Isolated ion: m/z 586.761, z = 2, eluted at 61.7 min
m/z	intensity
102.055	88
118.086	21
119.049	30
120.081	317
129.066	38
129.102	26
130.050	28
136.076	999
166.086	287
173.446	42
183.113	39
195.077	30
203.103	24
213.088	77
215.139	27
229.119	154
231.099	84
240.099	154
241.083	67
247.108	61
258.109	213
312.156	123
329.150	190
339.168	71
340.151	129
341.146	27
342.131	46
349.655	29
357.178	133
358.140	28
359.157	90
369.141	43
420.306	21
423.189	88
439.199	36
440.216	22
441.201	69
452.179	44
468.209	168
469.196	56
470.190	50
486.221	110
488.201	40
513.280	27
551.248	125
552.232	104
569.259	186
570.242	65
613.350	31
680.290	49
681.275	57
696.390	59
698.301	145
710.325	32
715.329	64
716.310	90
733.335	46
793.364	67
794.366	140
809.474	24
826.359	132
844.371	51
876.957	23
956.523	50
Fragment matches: 166.09 y1 +F | 329.15 y2 +Y | 258.11 b2 +QE | 357.18 b3 +V | 486.22 b4 +E | 716.31 b6 +TE | 844.37 b7 +Q | 439.20 y3-H2O | 240.10 b2-H2O | 241.08 b2-NH3 | 339.17 b3-H2O | 340.15 b3-NH3 | 468.21 b4-H2O | 469.20 b4-NH3 | 569.26 b5-H2O | 570.24 b5-NH3 | 698.30 b6-H2O | 826.36 b7-H2O | 203.10 ET-CO internal | 213.09 ET-H2O internal | 229.12 EV internal | 231.10 ET internal | 341.15 TEQ-H2O internal | 359.16 TEQ internal | 488.20 ETEQ internal | 102.06 immonium E | 120.08 immonium F | 136.08 immonium Y
Sequence: QEVETEQYF
How sure: 99%
Mods: none
Intensity explained: 70%
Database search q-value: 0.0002
Taxon: Homo sapiens
Observed mass: 1171.507 Da
Residues the ladder does not order: Q1-E2, T5-E6

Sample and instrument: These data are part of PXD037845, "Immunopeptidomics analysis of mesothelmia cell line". The sample was obtained from Homo sapiens. Peptides analyzed as is, no protease digest. Instrument for these spectra: Orbitrap Fusion.